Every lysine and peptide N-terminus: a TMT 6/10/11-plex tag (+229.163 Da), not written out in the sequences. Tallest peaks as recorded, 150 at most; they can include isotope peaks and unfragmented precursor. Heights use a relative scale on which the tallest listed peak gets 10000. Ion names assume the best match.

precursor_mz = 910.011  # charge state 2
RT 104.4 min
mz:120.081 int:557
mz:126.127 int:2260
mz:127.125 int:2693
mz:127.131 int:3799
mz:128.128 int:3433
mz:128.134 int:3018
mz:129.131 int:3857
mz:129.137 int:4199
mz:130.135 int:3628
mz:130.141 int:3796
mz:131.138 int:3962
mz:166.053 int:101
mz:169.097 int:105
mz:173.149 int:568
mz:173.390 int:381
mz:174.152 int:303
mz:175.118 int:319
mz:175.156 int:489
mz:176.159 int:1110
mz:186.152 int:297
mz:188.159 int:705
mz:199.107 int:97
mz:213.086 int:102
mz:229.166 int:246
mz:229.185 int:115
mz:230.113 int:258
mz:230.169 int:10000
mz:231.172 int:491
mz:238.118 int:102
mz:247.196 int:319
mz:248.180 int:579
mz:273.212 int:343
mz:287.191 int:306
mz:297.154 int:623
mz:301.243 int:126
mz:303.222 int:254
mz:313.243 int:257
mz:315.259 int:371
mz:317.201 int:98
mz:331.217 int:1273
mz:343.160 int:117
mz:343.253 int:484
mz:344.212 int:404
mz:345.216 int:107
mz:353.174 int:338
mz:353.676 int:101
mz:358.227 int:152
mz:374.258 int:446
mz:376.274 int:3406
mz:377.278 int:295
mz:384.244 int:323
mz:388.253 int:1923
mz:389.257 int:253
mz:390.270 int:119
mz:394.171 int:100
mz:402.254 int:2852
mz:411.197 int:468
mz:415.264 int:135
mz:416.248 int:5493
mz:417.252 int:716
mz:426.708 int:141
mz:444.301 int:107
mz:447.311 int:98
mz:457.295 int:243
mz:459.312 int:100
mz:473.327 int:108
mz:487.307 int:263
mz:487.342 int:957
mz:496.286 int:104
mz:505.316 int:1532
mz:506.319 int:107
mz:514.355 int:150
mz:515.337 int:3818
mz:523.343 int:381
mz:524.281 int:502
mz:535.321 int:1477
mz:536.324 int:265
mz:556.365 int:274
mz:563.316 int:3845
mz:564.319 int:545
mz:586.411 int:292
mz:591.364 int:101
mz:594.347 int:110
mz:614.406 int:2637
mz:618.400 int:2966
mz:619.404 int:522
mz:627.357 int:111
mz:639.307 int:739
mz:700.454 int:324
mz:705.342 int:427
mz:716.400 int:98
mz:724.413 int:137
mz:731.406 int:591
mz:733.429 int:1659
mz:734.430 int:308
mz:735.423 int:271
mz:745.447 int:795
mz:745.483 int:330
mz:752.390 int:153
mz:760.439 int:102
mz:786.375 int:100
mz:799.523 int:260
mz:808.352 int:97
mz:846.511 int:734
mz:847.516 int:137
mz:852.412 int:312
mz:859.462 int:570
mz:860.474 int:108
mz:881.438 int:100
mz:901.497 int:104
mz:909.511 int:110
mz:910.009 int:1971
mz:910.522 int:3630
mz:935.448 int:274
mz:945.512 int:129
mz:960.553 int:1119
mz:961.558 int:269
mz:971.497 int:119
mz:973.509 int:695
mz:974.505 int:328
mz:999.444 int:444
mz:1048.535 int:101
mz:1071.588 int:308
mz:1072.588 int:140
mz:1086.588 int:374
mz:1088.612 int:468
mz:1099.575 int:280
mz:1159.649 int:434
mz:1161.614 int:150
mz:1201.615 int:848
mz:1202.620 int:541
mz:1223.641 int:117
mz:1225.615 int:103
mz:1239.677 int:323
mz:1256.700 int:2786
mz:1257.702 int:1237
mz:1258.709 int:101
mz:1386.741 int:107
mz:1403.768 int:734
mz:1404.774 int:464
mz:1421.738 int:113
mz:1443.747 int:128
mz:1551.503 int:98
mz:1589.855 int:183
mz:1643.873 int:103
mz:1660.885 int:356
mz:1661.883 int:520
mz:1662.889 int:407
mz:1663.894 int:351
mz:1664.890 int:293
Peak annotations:
ion	m/z
y1	376.274
y2	505.316
y3	618.400
y4	733.429
y5	846.511
y6	960.553
y7	1088.612
y8	1159.649
y9	1256.700
y10	1403.768
b1	416.248
b2	563.316
b4	731.406
b5	859.462
b6	973.509
b7	1086.588
b8	1201.615
b10	1443.747
y2-H2O	487.307
y4-NH3	716.400
y7-NH3	1071.588
y9-NH3	1239.677
y10-NH3	1386.741
a1	388.253
a2	535.321
a6	945.512
parent-NH3++	901.497
parent++	910.009
int PA	169.097
int PAQ	297.154
int NID	343.160
int PAQN	411.197
int PAQNI	524.281
int PAQNID	639.307
immonium F	120.081
tag ion	230.169
reporter ion	126.127
reporter ion	127.125
reporter ion	127.131
reporter ion	128.128
reporter ion	128.134
reporter ion	129.131
reporter ion	129.137
reporter ion	130.135
reporter ion	130.141
reporter ion	131.138
tag ion 13C	231.172
y1 13C	377.278
a1 13C	389.257
b1 13C	417.252
y2 13C	506.319
a2 13C	536.324
b2 13C	564.319
y3 13C	619.404
y4 13C	734.430
y5 13C	847.516
y6 13C	961.558
b6 13C	974.505
y7-NH3 13C	1072.588
b8 13C	1202.620
y9 13C	1257.702
y9 13C2	1258.709
y10 13C	1404.774
Sequences that fit:
1. WFPAQNIDLEK (prob. 0.99)
Elemental formula: C80[13C]8H133N17[15N]2O22; Calculated monoisotopic mass: 1818.0082 Da; Matched intensity: 72%; Backbone bonds with an ion: 10 of 10; Source protein: Protein GDAP2 homolog (Gdap2, Q7JUR6); Taxon: Drosophila melanogaster; Precursor neutral mass: 1818.007 Da; Order taken from the database: none

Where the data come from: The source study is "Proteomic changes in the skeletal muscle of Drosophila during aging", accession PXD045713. Species of origin: Drosophila melanogaster. Conditions of this sample: run type: fraction series; strain: w1118; material: thorax (skeletal muscle), male; mixed conditions: age 1 week and 8 weeks; fraction: 4. The sample was digested using trypsin. Recorded with HCD fragmentation (instrument: Orbitrap Fusion).